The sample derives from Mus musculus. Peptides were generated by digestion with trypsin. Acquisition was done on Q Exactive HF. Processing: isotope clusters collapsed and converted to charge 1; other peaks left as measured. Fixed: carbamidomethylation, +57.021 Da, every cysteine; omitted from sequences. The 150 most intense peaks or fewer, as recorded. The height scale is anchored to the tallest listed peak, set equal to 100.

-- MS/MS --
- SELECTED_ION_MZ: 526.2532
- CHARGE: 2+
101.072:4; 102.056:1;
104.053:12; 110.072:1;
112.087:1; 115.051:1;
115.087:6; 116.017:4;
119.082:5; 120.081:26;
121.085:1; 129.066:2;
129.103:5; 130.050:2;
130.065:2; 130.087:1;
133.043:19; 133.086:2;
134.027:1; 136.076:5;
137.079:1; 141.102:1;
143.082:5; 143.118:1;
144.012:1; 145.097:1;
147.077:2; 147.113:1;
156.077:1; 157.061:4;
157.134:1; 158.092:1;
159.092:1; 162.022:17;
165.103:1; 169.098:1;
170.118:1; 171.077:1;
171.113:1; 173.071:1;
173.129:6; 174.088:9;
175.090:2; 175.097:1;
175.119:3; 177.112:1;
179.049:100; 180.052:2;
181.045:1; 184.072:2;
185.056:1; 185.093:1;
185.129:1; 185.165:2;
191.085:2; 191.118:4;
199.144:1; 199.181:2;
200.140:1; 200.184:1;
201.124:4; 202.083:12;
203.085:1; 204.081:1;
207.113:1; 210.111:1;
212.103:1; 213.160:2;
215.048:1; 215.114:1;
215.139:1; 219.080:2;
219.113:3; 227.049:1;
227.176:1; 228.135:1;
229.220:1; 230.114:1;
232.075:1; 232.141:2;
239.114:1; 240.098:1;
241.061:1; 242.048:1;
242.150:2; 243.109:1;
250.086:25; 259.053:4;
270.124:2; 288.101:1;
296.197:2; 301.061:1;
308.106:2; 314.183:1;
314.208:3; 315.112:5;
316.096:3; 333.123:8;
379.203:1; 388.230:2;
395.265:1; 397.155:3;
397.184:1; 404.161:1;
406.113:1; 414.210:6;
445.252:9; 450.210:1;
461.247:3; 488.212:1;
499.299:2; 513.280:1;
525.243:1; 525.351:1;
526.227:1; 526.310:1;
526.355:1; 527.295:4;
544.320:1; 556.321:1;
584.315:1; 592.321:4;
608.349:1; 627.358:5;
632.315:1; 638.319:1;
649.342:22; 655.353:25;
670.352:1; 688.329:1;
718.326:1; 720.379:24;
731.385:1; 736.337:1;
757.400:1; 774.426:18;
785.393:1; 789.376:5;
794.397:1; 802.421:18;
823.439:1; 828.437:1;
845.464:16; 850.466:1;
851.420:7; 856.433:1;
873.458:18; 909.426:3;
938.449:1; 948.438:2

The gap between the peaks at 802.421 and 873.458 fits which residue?
Here the gap is 71.037, a match for alanine (A) with its residue mass of 71.037.

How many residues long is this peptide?
The peptide has 9 residues.

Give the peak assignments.
Imm-Q at 101.07, Imm-R-NH3 at 112.09, a2 at 115.09, Imm-F at 120.08, Imm-F isotope at 121.09, Imm-C(cam) at 133.04, b2 at 143.08, y1 at 179.05, y1 isotope at 180.05, internal FA-CO at 191.12, internal FA at 219.11, a3 at 230.11, y2-H2O at 232.08, b3-H2O at 240.10, internal IQ at 242.15, y2 at 250.09, y3 at 397.16, b4-NH3 at 397.18, b4 at 414.21, internal DRIQ at 513.28, a6 at 627.36, b6 at 655.35, a7 at 774.43, b7-NH3 at 785.39, y6 at 794.40, b7 at 802.42, a8 at 845.46, b8-NH3 at 856.43, b8 at 873.46, y7 at 909.43

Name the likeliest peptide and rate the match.
* AADRIQFAC (98%)

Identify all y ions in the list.
y1, y2, y3, y6 and y7.

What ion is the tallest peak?
m/z 179.049: y1, the last residue (C), charge 1+.

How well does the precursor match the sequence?
Referenced to the computed m/z of 526.2531, the error is +0.2 ppm.

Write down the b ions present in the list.
b2, b4, b6, b7 and b8.